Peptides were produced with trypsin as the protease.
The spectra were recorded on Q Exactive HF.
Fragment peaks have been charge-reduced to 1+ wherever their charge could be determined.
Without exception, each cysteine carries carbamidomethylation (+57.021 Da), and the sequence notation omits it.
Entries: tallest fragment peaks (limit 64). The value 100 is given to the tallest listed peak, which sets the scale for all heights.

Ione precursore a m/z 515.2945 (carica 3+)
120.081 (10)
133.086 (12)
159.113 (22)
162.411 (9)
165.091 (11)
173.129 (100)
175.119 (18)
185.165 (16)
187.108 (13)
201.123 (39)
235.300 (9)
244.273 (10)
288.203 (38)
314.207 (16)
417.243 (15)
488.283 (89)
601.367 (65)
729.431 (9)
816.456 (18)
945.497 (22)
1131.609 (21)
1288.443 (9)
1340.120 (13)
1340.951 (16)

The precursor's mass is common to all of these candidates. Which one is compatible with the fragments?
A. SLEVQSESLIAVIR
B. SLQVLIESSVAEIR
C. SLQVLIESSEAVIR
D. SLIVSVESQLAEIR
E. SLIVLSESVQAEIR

SLIVSVESQLAEIR, choice D. Matched b and y ions: 3 for A, 5 for B, 3 for C, 11 for D and 7 for E.

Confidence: 0.99
Assignments: 175.119 y1, 288.203 y2, 417.243 y3, 488.283 y4, 601.367 y5, 729.431 y6, 816.456 y7, 945.497 y8, 1131.609 y10, 201.123 b2, 314.207 b3, 173.129 a2, 159.113 int VS-CO, 187.108 int VS